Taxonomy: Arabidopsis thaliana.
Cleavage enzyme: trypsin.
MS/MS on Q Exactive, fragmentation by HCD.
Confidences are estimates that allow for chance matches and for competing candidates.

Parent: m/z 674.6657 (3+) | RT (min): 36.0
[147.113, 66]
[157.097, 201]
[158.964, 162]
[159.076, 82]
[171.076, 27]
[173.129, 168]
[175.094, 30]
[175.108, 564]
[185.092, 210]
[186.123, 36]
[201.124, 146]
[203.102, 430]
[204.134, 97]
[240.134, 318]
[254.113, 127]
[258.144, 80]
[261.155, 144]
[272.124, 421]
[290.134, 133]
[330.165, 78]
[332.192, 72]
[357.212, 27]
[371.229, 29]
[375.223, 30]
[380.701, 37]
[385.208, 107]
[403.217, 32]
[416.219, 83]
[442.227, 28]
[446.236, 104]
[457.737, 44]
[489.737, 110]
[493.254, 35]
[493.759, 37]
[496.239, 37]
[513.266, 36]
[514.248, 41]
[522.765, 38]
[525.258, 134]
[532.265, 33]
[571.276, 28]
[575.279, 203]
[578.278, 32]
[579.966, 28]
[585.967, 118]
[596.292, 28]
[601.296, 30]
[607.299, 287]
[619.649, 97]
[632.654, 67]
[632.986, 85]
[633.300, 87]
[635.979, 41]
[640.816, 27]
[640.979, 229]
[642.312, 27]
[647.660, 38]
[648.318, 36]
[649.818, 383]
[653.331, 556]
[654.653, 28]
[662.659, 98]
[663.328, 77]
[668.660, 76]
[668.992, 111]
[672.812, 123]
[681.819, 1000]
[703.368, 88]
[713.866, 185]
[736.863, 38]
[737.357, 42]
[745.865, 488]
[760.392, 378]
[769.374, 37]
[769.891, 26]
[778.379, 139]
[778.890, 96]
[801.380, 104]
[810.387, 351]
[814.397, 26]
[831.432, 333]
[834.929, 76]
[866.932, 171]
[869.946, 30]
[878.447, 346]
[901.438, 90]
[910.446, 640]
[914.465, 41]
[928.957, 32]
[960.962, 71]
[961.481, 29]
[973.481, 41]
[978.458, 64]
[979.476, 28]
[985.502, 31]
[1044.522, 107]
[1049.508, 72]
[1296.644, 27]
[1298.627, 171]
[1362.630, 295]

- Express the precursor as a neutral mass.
  The neutral mass is 2020.975 Da, from (m/z − 1.00728) × 3.

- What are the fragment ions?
  y1 = 147.113, y2 = 204.134, y3 = 261.155, y4 = 332.192, y5 = 446.236, y6 = 575.279, y7 = 703.368, y8 = 760.392, y8++ = 380.701, y9 = 831.432, y9++ = 416.219, y10 = 978.458, y10++ = 489.737, y11 = 1049.508, y11++ = 525.258, y14 = 1362.630, y14++ = 681.819, y15++ = 745.865, y16++ = 810.387, y17++ = 866.932, y18++ = 910.446, y18+++ = 607.299, y19++ = 960.962, y19+++ = 640.979, b2 = 203.102, b3 = 290.134, b4 = 403.217, b5 = 532.265, b9 = 973.481, b10 = 1044.522, b10++ = 522.765, y2-H2O = 186.123, y9-NH3 = 814.397, y10-CH4SO = 914.465, y10-CH4SO++ = 457.737, y11-CH4SO = 985.502, y11-CH4SO++ = 493.254, y14-CH4SO = 1298.627, y14-CH4SO++ = 649.818, y14-H2O++ = 672.812, y15-CH4SO++ = 713.866, y15-H2O++ = 736.863, y15-NH3++ = 737.357, y16-H2O++ = 801.380, y17-CH4SO++ = 834.929, y18-CH4SO++ = 878.447, y18-H2O++ = 901.438, b2-H2O = 185.092, b3-H2O = 272.124, b4-H2O = 385.208, b5-H2O = 514.248, a2 = 175.108, a4 = 375.223, precursor-CH4SO+++ = 653.331, precursor-H2O+++ = 668.660, precursor-NH3+++ = 668.992, SL-CO internal = 173.129, SL internal = 201.124, EK-H2O internal = 240.134, EK internal = 258.144, SLE internal = 330.165, LEK internal = 371.229, EKPS internal = 442.227, y11-CH4SO++ 13C = 493.759

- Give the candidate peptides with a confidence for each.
    TTSLEKPSEAM[Oxidation]AGKENAGGK [99%]